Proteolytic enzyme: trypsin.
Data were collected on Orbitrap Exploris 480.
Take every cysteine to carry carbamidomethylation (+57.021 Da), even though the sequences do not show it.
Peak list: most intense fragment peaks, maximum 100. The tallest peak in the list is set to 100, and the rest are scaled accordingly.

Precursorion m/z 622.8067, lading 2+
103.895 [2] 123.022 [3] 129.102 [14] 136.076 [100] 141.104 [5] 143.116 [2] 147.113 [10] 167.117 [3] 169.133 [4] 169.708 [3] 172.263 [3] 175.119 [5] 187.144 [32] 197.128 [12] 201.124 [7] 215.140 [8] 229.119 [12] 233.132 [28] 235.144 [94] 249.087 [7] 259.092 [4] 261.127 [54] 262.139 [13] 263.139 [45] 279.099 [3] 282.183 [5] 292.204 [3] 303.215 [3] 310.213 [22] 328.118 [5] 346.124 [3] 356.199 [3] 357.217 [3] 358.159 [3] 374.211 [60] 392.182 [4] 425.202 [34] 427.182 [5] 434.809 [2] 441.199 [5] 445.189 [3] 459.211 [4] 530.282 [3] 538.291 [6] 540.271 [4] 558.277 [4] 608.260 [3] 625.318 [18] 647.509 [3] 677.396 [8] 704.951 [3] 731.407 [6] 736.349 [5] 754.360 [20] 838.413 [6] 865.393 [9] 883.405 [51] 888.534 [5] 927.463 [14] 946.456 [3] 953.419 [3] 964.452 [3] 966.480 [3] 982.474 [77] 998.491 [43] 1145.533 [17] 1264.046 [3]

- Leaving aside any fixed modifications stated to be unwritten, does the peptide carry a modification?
  The answer is no.

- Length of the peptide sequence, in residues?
  Its length is 10 residues.

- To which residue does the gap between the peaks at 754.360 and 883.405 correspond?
  Gap: 129.045 | Match: glutamate (E) | Residue mass: 129.043

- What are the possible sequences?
  VYVEESIYDK
Assignment confidence: 0.99
Competing matches: none in contention

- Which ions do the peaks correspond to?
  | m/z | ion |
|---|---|
| 129.10 | y1-H2O |
| 136.08 | immonium Y |
| 147.11 | y1 |
| 201.12 | int SI |
| 229.12 | int VE |
| 235.14 | a2 |
| 259.09 | int EE |
| 262.14 | y2 |
| 263.14 | b2 |
| 279.10 | int YD |
| 346.12 | int EES |
| 358.16 | int VEE |
| 392.18 | int YVE |
| 425.20 | y3 |
| 459.21 | int EESI |
| 538.29 | y4 |
| 625.32 | y5 |
| 736.35 | y6-H2O |
| 754.36 | y6 |
| 865.39 | y7-H2O |
| 883.41 | y7 |
| 964.45 | y8-H2O |
| 982.47 | y8 |
| 1145.53 | y9 |